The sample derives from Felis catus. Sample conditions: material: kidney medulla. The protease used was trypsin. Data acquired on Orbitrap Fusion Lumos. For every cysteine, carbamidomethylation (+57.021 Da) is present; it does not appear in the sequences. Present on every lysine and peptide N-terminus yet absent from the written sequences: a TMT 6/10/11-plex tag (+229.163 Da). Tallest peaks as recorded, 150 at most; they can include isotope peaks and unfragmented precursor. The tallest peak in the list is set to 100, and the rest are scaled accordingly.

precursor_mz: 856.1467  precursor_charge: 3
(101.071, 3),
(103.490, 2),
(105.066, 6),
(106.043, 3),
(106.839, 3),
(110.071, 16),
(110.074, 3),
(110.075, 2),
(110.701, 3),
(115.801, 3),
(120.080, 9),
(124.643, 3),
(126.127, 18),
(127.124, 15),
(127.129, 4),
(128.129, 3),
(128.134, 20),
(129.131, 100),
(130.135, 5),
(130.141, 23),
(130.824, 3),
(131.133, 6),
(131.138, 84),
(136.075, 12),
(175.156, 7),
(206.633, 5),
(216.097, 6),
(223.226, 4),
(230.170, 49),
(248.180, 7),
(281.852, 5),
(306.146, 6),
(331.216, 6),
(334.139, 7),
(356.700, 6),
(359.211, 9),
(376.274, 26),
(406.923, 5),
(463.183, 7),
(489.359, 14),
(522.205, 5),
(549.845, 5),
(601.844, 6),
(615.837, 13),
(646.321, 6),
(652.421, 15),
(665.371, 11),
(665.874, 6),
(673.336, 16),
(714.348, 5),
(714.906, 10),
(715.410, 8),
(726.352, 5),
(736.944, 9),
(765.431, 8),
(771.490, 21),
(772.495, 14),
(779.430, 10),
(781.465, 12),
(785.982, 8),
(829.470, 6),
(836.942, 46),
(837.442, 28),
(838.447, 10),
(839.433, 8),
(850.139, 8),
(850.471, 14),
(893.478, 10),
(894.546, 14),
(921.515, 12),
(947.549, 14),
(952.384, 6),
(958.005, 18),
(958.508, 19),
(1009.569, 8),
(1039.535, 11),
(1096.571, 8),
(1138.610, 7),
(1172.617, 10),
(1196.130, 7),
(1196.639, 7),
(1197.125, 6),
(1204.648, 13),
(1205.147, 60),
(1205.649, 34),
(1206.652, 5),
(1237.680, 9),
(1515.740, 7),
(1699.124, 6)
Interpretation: EAQDAEKVVEDIEYLK
Estimated probability: 99%
Lower-ranked matches: none
Modified residues: only the fixed ones
Molecular formula: C106[13C]12H191N22[15N]3O37
Calculated mass: 2565.4146 Da
Precursor error: +1.4 ppm
Explained intensity: 63%
Cleavages seen: 11 of 15
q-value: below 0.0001
Protein: NADH dehydrogenase [ubiquinone] 1 alpha subcomplex subunit 10, mitochondrial (NDUFA10, A0ABI7X5N5)
Marked peaks:
376.274,y1
489.359,y2
652.421,y3
781.465,y4
894.546,y5
1009.569,y6
1138.610,y7
1237.680,y8
947.549,y12++
359.211,b1
673.336,b4
615.837,b7++
665.371,b8++
714.906,b9++
779.430,b10++
836.942,b11++
893.478,b12++
958.005,b13++
1039.535,b14++
331.216,a1
850.139,precursor-H2O+++
850.471,precursor-NH3+++
101.071,immonium Q
136.075,immonium Y
230.170,tag ion
126.127,reporter
127.124,reporter
127.129,reporter
128.129,reporter
128.134,reporter
129.131,reporter
130.135,reporter
130.141,reporter
131.133,reporter
131.138,reporter
665.874,b8++ isotope
715.410,b9++ isotope
837.442,b11++ isotope
958.508,b13++ isotope